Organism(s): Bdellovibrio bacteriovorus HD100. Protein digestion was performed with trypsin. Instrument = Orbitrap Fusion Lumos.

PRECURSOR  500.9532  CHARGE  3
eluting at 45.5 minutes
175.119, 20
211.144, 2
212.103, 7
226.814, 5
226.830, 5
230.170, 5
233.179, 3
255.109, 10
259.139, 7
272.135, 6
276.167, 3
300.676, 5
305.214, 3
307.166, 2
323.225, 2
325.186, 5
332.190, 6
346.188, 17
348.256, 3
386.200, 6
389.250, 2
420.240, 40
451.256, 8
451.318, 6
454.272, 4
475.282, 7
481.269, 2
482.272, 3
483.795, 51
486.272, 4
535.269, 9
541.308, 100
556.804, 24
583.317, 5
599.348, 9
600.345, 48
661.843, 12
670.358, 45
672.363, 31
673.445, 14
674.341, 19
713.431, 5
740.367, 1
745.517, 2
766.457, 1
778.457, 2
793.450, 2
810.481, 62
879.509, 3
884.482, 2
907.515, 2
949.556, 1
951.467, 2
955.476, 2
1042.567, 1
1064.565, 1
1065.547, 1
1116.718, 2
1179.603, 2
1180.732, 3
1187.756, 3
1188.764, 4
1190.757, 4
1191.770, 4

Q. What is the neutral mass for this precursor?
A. Taking the proton mass 1.00728 off the m/z and then multiplying by 3 gives 1499.838 Da.

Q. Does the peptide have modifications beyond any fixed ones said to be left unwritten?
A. Modified: yes (a TMTpro tag on the N-terminus).

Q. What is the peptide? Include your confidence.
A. (tmtpro)-DDRPLPNITR 0.99

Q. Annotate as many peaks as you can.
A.
m/z 175.119: y1+
m/z 211.144: PL internal
m/z 212.103: PN internal
m/z 259.139: y2-NH3+
m/z 272.135: DR internal
m/z 276.167: y2+
m/z 300.676: y5++
m/z 305.214: whole tag
m/z 325.186: LPN internal
m/z 346.188: b3++
m/z 386.200: b4-NH3++
m/z 389.250: y3+
m/z 420.240: b1+
m/z 451.256: b5++
m/z 475.282: y8-NH3++
m/z 482.272: DRPL internal
m/z 483.795: y8++
m/z 535.269: b2+
m/z 541.308: y9++
m/z 556.804: b7++
m/z 583.317: y5-NH3+
m/z 600.345: y5+
m/z 674.341: b3-NH3+
m/z 713.431: y6+
m/z 793.450: y7-NH3+
m/z 810.481: y7+
m/z 884.482: b5-NH3+
m/z 949.556: y8-NH3+

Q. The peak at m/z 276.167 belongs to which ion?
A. It is y2+ at m/z 276.167: the last 2 residues (TR), charge 1+.